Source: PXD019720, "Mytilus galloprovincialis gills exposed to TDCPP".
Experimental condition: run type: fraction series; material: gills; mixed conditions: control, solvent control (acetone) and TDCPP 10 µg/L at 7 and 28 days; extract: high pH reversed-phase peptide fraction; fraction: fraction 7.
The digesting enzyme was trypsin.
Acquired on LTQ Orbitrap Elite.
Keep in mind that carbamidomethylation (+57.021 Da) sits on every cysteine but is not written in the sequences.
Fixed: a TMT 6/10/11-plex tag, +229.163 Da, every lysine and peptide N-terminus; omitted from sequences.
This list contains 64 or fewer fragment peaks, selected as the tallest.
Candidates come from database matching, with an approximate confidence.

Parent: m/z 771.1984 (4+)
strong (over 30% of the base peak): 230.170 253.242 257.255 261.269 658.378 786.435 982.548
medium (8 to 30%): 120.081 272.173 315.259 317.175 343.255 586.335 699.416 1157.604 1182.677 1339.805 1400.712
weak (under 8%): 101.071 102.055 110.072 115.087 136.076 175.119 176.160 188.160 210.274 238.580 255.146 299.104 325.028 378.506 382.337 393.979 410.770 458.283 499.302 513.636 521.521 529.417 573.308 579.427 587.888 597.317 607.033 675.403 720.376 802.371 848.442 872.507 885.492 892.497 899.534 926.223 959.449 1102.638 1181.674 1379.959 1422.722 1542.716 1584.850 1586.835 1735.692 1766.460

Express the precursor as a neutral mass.
That works out to 3080.764 Da: (m/z − 1.00728) × 4.

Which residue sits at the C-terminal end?
It is arginine (R).

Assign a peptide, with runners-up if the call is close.
  IWEQIEELKDKPWLSVQPR (prob. 0.99)

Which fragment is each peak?
175.119 -> y1, 272.173 -> y2, 499.302 -> y4, 586.335 -> y5, 699.416 -> y6, 885.492 -> y7, 982.548 -> y8, 1339.805 -> y9, 343.255 -> b1, 658.378 -> b3, 786.435 -> b4, 1157.604 -> b7, 255.146 -> y2-NH3, 315.259 -> a1, 101.071 -> imm(Q), 102.055 -> imm(E), 230.170 -> intact tag

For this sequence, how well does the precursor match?
A theoretical m/z of 771.1981 puts the error at +0.4 ppm.

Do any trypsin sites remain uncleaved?
1 found, after K9.